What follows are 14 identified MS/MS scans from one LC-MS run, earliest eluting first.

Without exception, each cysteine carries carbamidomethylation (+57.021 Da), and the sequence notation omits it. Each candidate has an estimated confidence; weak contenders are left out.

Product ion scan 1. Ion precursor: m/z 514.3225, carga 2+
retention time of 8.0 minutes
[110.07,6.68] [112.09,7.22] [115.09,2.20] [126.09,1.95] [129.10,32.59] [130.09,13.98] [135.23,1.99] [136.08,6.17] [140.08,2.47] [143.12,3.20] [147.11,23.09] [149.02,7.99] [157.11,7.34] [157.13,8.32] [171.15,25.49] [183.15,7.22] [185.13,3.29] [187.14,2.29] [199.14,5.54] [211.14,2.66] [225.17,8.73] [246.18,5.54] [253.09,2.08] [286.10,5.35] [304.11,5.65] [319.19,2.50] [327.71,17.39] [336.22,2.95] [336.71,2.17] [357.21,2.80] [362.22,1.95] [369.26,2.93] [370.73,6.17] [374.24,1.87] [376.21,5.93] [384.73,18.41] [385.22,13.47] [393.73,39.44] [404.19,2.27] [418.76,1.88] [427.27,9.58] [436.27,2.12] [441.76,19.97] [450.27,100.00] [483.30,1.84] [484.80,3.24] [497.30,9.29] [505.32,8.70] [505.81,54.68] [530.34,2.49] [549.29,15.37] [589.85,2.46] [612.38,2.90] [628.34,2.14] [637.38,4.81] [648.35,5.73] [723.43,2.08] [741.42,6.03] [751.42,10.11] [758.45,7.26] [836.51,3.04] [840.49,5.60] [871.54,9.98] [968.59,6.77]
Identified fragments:
y1	147.11
y3	374.24
y4	530.34
y6	758.45
y7	871.54
y7^2	436.27
b3	369.26
b5^2	327.71
b6^2	384.73
y1-H2O	129.10
y1-NH3	130.09
y3-NH3	357.21
y6-NH3	741.42
b5-NH3	637.38
b5-NH3^2	319.19
b6-NH3	751.42
b6-NH3^2	376.21
p-H2O^2	505.32
p-NH3^2	505.81
int. VER	385.22
immonium R-NH3	112.09
Top candidate: RIVERNIK
Probability correct: 99%

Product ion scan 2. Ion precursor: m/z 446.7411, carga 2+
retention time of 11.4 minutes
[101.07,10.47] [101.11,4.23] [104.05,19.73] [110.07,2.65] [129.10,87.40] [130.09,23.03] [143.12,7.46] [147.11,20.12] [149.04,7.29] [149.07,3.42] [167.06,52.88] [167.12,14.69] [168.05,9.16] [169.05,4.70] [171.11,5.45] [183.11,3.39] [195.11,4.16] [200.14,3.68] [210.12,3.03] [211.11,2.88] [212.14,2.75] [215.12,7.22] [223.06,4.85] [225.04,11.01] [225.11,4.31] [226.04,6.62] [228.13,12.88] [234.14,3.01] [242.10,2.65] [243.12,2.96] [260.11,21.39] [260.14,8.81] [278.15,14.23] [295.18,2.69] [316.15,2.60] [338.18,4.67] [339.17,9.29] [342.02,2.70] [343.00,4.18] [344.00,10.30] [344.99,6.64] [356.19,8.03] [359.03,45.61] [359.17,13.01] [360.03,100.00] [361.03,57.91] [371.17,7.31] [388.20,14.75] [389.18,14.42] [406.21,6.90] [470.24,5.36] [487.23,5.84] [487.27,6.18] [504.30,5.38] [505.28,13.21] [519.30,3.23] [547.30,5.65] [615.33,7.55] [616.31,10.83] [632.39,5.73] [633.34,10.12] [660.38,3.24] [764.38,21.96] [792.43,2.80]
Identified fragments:
y1	147.11
y2	278.15
y3	406.21
y4	505.28
y5	633.34
y6	764.38
b2	260.14
b3	388.20
b4	487.27
b5	615.33
y1-H2O	129.10
y1-NH3	130.09
y3-NH3	389.18
y5-NH3	616.31
b2-NH3	243.12
b3-NH3	371.17
b4-NH3	470.24
a1	101.11
int. QVQ	356.19
int. MQV	359.17
int. MQVQ	487.23
immonium Q	101.07
immonium M	104.05
Top candidate: KMQVQMK
Probability correct: 99%

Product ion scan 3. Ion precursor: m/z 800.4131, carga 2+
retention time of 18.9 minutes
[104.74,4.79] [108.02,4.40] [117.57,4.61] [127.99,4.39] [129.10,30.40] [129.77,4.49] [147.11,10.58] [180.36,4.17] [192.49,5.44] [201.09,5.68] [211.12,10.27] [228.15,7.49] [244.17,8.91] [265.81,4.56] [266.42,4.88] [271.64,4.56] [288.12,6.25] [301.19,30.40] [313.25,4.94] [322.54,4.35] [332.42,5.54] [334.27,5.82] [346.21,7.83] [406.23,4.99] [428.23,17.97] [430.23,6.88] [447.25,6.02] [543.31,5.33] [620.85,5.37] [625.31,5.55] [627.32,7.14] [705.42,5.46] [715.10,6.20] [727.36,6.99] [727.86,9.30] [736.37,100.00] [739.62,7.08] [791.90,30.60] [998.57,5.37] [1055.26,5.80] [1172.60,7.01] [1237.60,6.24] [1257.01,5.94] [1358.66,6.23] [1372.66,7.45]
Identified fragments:
y1	147.11
y3	346.21
y11	1172.60
y13	1372.66
b2	228.15
b4	428.23
b6	627.32
b14^2	727.36
y1-H2O	129.10
b2-NH3	211.12
b12-NH3	1237.60
p-NH3^2	791.90
b14^2 13C	727.86
Top candidate: ARAEAQARAEAEAQK
Probability correct: 90%

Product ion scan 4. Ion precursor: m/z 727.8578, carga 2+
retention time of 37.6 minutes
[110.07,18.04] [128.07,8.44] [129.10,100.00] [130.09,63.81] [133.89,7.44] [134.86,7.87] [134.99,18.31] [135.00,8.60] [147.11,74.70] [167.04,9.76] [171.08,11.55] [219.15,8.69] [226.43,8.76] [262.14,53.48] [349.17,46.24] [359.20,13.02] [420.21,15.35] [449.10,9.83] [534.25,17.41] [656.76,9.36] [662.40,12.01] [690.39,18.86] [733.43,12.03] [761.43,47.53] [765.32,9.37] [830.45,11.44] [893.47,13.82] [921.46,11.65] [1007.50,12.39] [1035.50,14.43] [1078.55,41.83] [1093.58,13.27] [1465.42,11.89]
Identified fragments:
y1	147.11
y2	262.14
y3	349.17
y4	420.21
y5	534.25
y7	765.32
b3	359.20
b6	690.39
b7	761.43
b8	921.46
b9	1035.50
y1-H2O	129.10
y1-NH3	130.09
a6	662.40
a7	733.43
a8	893.47
a9	1007.50
Top candidate: TTRFALACNASDK
Probability correct: 99%

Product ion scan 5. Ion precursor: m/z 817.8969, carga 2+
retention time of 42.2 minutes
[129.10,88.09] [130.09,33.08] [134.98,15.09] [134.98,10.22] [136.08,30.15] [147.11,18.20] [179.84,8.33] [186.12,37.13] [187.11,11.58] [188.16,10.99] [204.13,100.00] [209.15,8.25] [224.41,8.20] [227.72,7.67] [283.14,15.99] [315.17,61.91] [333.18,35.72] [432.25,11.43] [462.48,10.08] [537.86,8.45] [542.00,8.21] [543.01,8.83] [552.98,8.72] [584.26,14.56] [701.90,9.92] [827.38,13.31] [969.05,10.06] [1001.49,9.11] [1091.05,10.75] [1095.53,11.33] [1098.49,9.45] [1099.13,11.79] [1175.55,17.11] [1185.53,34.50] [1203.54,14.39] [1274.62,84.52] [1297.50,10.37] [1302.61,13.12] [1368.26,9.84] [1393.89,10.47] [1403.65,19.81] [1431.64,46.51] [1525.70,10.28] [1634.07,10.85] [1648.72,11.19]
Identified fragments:
y1	147.11
y2	204.13
y3	333.18
y4	432.25
b6	827.38
b10	1203.54
b11	1302.61
b12	1431.64
y1-H2O	129.10
y1-NH3	130.09
y2-H2O	186.12
y2-NH3	187.11
y3-H2O	315.17
b9-H2O	1098.49
b10-H2O	1185.53
a2	283.14
a10	1175.55
a11	1274.62
a12	1403.65
immonium Y	136.08
Top candidate: YFQRMTTTSSVEGK
Probability correct: 90%

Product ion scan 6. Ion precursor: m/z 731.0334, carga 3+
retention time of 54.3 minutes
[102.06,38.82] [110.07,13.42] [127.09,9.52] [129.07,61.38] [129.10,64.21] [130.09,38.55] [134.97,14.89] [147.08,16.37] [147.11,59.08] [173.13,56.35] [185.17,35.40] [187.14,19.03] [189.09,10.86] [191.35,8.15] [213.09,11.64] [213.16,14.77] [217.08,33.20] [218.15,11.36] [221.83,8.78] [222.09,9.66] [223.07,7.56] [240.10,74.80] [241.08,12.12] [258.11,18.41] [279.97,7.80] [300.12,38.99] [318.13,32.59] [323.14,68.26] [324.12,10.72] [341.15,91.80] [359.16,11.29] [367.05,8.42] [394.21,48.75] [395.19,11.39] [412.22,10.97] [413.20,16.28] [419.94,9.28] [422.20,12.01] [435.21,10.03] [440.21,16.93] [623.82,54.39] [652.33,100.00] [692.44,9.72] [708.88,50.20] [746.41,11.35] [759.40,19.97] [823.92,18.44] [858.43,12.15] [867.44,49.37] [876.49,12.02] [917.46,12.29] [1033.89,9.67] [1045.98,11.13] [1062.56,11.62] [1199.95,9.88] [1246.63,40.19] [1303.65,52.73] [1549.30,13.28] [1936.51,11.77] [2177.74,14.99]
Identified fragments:
y1	147.11
y2	218.15
y9	876.49
y11	1062.56
y13	1246.63
y13^2	623.82
y14	1303.65
y14^2	652.33
y15^2	708.88
y16^2	759.40
y17^2	823.92
y18^2	867.44
b2	258.11
b3	359.16
y1-H2O	129.10
y1-NH3	130.09
y18-H2O^2	858.43
b2-H2O	240.10
b2-NH3	241.08
b3-H2O	341.15
b4-H2O	440.21
a1	102.06
int. SE-CO	189.09
int. SE	217.08
int. SET-H2O	300.12
int. SET	318.13
Top candidate: EQTVSETLGPSGEAVRSSASAK
Probability correct: 99%

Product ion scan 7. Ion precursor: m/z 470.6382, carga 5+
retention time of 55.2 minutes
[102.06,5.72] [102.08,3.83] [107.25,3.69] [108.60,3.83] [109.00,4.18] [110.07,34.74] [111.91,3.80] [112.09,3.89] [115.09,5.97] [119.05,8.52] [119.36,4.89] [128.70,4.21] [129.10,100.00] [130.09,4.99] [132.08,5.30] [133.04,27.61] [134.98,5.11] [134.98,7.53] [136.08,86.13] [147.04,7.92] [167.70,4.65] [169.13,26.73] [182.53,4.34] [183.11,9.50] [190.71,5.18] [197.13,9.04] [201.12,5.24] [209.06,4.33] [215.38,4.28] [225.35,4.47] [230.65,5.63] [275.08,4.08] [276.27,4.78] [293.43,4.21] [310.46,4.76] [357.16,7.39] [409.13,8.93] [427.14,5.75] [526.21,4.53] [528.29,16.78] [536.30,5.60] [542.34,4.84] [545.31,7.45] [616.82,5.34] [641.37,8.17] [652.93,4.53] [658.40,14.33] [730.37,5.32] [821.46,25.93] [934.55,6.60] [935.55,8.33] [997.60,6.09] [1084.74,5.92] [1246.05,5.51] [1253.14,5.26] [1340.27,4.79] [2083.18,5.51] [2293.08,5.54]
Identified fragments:
y4	545.31
y5	658.40
y6	821.46
y7	934.55
y8^2	536.30
y11^2	730.37
y1-H2O	129.10
y1-NH3	130.09
y4-NH3	528.29
y5-NH3	641.37
int. PVC	357.16
int. ECH-H2O	409.13
int. ECH	427.14
int. VECH	526.21
immonium E	102.06
immonium H	110.07
immonium R-NH3	112.09
immonium C(cam)	133.04
immonium Y	136.08
Top candidate: YKPVCNQVECHLYLNQRK
Probability correct: 90%

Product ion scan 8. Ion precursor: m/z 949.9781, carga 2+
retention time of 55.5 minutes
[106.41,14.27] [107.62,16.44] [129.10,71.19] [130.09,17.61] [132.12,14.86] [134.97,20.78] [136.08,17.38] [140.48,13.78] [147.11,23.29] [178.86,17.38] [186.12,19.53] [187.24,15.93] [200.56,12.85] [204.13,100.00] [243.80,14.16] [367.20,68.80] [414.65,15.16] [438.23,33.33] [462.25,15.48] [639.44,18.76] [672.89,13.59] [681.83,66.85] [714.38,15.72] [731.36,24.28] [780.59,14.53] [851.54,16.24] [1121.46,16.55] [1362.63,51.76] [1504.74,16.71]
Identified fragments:
y1	147.11
y2	204.13
y3	367.20
y4	438.23
b11	1362.63
b11^2	681.83
b12^2	731.36
y1-H2O	129.10
y1-NH3	130.09
y2-H2O	186.12
immonium Y	136.08
Top candidate: KLIERCGFQDDVAYGK
Probability correct: 90%

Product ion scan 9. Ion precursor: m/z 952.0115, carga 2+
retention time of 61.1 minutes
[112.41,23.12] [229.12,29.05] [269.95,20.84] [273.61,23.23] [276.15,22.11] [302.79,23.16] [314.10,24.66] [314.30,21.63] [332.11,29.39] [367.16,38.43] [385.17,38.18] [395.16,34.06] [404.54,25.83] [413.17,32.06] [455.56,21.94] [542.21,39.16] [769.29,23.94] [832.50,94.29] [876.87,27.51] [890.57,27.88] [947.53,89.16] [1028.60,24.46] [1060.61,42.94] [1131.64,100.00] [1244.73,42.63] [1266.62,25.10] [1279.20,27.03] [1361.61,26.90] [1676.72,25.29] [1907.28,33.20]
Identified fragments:
y7	832.50
y8	947.53
y9	1060.61
y10	1131.64
y11	1244.73
b3	332.11
b3-H2O	314.10
b4-H2O	413.17
b5-H2O	542.21
int. VE	229.12
Top candidate: EDSVEVLAIDNTSVRKK
Probability correct: 90%

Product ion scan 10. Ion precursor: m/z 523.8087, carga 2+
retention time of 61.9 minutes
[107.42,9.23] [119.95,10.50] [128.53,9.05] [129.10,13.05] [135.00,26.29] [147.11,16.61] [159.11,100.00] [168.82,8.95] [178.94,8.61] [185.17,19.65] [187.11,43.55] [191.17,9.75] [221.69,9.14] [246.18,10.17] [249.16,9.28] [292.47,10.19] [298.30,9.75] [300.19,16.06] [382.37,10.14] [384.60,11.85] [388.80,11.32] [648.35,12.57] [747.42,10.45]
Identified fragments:
y1	147.11
y2	246.18
y6	648.35
y7	747.42
b2	187.11
b3	300.19
y1-H2O	129.10
a2	159.11
Top candidate: SVLVSVSEVK
Probability correct: 99%

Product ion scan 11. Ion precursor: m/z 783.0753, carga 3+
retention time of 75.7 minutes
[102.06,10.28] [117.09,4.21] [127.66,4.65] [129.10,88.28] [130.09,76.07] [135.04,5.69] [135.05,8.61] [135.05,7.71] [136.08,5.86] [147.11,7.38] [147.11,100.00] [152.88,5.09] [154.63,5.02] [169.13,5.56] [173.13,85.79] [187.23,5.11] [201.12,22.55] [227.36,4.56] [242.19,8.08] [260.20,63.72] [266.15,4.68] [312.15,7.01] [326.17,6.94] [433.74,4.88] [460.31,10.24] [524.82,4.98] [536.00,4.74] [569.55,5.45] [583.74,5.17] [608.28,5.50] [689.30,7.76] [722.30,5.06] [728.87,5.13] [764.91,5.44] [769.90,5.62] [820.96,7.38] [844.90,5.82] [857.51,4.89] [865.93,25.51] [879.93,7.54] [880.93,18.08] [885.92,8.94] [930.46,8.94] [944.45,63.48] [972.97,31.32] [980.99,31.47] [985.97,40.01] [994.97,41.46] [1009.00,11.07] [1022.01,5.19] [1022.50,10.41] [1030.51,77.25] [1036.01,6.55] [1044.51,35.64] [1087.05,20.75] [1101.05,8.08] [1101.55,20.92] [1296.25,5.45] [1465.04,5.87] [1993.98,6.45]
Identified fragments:
y1	147.11
y2	260.20
y4	460.31
b2	201.12
b6	689.30
b15^2	879.93
b16^2	944.45
b17^2	994.97
b18^2	1044.51
b19^2	1101.05
y1-H2O	129.10
y1-NH3	130.09
y2-H2O	242.19
y14-H2O^2	820.96
b17-H2O^2	985.97
b18-NH3^2	1036.01
a2	173.13
int. EPV	326.17
immonium E	102.06
immonium Y	136.08
b19^2 13C	1101.55
Top candidate: SIGCDRPINYRTEPVETVLK
Probability correct: 90%

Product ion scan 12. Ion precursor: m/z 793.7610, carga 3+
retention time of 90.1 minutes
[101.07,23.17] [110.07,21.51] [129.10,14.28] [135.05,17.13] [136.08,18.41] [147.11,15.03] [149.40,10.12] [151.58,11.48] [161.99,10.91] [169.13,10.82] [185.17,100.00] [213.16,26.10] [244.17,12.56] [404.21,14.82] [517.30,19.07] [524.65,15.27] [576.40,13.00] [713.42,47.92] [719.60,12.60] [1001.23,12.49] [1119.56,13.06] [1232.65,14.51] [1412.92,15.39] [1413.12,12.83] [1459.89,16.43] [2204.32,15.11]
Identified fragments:
y1	147.11
y3	404.21
y4	517.30
y6	713.42
y9	1119.56
y10	1232.65
b2	213.16
y1-H2O	129.10
a2	185.17
immonium Q	101.07
immonium H	110.07
immonium Y	136.08
Top candidate: VLQSNIQHVQLYENPVLQEK
Probability correct: 90%

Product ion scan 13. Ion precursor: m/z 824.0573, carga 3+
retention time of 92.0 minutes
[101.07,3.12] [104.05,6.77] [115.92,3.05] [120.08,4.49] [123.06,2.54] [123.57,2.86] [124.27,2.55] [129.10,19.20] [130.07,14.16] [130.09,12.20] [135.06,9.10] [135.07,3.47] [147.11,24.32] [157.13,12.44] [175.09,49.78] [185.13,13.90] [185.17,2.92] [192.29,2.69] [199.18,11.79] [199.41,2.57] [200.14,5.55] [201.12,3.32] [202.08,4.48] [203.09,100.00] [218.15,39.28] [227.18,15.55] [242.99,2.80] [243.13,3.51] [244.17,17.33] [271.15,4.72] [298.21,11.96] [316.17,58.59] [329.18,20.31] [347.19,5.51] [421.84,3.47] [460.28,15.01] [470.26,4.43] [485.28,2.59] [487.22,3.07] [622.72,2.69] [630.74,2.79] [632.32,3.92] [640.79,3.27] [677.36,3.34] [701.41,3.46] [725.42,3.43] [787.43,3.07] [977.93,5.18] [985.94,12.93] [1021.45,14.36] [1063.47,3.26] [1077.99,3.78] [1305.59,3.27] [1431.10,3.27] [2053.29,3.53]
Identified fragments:
y1	147.11
y2	218.15
y3	347.19
y4	460.28
y6	632.32
y17^2	985.94
y18^2	1021.45
y19^2	1077.99
b2	203.09
b3	316.17
y1-H2O	129.10
y1-NH3	130.09
y2-H2O	200.14
y2-NH3	201.12
y3-H2O	329.18
a2	175.09
int. AL-CO	157.13
int. AL	185.13
int. LL-CO	199.18
int. SN	202.08
int. LL	227.18
int. IE	243.13
int. ALL	298.21
immonium M	104.05
immonium F	120.08
Top candidate: MALLASNSCFIRCNEAGDIEAK
Probability correct: 90%

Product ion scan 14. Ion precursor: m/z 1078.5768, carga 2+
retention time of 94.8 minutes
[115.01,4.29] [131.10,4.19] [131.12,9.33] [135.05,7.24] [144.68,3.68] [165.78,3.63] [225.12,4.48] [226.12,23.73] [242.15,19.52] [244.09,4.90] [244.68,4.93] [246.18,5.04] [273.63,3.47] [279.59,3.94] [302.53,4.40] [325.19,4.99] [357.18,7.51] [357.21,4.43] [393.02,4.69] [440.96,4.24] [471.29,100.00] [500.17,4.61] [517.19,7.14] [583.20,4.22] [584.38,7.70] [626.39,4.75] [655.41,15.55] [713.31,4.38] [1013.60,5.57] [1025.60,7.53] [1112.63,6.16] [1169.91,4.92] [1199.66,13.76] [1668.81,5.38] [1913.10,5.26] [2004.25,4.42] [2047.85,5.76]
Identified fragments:
y2	246.18
y4	471.29
y5	584.38
y6	655.41
y10	1025.60
y11	1112.63
y12	1199.66
b2	242.15
b3	357.18
y3-NH3	357.21
b2-NH3	225.12
b7-H2O	713.31
int. PQ	226.12
int. QD	244.09
int. PQV	325.19
Top candidate: IQDTGDTILSSPSSVALPQVK
Probability correct: 90%

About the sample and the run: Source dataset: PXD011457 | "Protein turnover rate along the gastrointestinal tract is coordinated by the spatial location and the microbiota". The sample was prepared from Mus musculus. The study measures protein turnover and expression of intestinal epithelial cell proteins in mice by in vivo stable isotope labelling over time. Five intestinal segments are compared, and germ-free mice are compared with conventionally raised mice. Sample conditions: fraction: SAX fraction pH 11. The sample was digested using trypsin. Fragmentation technique: HCD.